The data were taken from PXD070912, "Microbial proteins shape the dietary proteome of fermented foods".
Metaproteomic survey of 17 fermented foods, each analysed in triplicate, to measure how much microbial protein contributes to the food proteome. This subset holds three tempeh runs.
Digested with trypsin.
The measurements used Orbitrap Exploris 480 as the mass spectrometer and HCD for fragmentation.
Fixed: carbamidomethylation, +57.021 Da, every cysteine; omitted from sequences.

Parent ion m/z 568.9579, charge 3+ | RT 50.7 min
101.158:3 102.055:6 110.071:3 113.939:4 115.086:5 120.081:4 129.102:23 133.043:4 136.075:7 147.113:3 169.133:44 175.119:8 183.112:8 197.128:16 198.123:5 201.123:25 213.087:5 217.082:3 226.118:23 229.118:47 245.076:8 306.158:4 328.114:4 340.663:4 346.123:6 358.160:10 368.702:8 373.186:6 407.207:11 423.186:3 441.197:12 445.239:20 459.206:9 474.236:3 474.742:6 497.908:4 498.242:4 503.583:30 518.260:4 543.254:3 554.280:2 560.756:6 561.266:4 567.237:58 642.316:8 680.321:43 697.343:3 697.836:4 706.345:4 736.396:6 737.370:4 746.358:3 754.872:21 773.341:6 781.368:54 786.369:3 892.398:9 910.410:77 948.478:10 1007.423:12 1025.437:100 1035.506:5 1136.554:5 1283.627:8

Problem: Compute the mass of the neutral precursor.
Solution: 1703.852 Da. Working: subtract the proton mass 1.00728 from the m/z, then multiply by 3.

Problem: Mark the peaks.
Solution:
* 169.13 = a2
* 503.58 = y13^3
* 129.10 = y1-H2O
* 754.87 = y13^2
* 445.24 = y4
* 197.13 = b2
* 948.48 = y8
* 368.70 = y6^2
* 642.32 = y11^2
* 1283.63 = y11
* 136.08 = Imm-Y
* 373.19 = int. PQF
* 474.74 = y8^2
* 736.40 = y6
* 1035.51 = y9
* 1136.55 = y10
* 697.84 = y12-NH3^2
* 561.27 = int. PQFTS
* 120.08 = Imm-F
* 518.26 = y9^2
* 706.35 = y12^2
* 697.34 = y12-H2O^2
* 147.11 = y1
* 474.24 = int. PQFT
* 746.36 = y13-NH3^2

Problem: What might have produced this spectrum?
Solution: {"PVPQFTSPDYKPSNK": "confident, 98%"}